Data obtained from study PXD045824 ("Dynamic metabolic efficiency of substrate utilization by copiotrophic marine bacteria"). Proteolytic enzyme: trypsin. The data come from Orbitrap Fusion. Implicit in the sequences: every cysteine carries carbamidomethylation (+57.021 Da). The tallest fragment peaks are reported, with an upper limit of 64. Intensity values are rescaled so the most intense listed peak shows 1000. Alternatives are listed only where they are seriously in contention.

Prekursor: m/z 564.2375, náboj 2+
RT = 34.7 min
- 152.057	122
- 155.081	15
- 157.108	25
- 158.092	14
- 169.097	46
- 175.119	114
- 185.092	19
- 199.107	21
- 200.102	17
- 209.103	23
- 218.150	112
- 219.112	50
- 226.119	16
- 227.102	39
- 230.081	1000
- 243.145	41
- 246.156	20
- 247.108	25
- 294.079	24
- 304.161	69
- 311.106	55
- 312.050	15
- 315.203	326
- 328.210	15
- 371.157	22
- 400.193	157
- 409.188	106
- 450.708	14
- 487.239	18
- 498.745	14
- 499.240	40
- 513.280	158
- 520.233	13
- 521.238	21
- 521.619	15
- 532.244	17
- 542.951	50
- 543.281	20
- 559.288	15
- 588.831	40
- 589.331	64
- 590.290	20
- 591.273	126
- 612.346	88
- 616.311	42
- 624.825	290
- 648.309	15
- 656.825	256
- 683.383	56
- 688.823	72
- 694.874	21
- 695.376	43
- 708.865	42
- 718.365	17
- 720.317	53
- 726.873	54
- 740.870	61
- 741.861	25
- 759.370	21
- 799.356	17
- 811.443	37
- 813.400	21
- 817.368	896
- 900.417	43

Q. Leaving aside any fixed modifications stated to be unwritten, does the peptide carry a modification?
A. Yes, it bears oxidation on M2.

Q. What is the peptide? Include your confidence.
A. {"YM[Oxidation]PETGEER": 0.99}

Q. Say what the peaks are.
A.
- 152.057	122 [n/a]
- 155.081	15 [n/a]
- 157.108	25 [y1-H2O]
- 158.092	14 [y1-NH3]
- 169.097	46 [n/a]
- 175.119	114 [y1]
- 185.092	19 [n/a]
- 199.107	21 [n/a]
- 200.102	17 [n/a]
- 209.103	23 [n/a]
- 218.150	112 [n/a]
- 219.112	50 [n/a]
- 226.119	16 [n/a]
- 227.102	39 [n/a]
- 230.081	1000 [n/a]
- 243.145	41 [n/a]
- 246.156	20 [n/a]
- 247.108	25 [b2-CH4SO]
- 294.079	24 [n/a]
- 304.161	69 [y2]
- 311.106	55 [b2]
- 312.050	15 [n/a]
- 315.203	326 [n/a]
- 328.210	15 [n/a]
- 371.157	22 [n/a]
- 400.193	157 [n/a]
- 409.188	106 [y7++]
- 450.708	14 [n/a]
- 487.239	18 [n/a]
- 498.745	14 [n/a]
- 499.240	40 [n/a]
- 513.280	158 [n/a]
- 520.233	13 [n/a]
- 521.238	21 [n/a]
- 521.619	15 [n/a]
- 532.244	17 [n/a]
- 542.951	50 [n/a]
- 543.281	20 [n/a]
- 559.288	15 [n/a]
- 588.831	40 [n/a]
- 589.331	64 [n/a]
- 590.290	20 [n/a]
- 591.273	126 [y5]
- 612.346	88 [n/a]
- 616.311	42 [n/a]
- 624.825	290 [n/a]
- 648.309	15 [n/a]
- 656.825	256 [n/a]
- 683.383	56 [n/a]
- 688.823	72 [n/a]
- 694.874	21 [n/a]
- 695.376	43 [n/a]
- 708.865	42 [n/a]
- 718.365	17 [n/a]
- 720.317	53 [y6]
- 726.873	54 [n/a]
- 740.870	61 [n/a]
- 741.861	25 [n/a]
- 759.370	21 [n/a]
- 799.356	17 [y7-H2O]
- 811.443	37 [n/a]
- 813.400	21 [n/a]
- 817.368	896 [y7]
- 900.417	43 [n/a]
Likely interfering peptide: RQDIVAQM[Oxidation]M[Oxidation]RDPAK/3 at m/z 564.28, with y2 = 218.150, y3 = 315.203, b3 = 400.193, b4 = 513.280, b5 = 612.346, b6 = 683.383, b7 = 811.443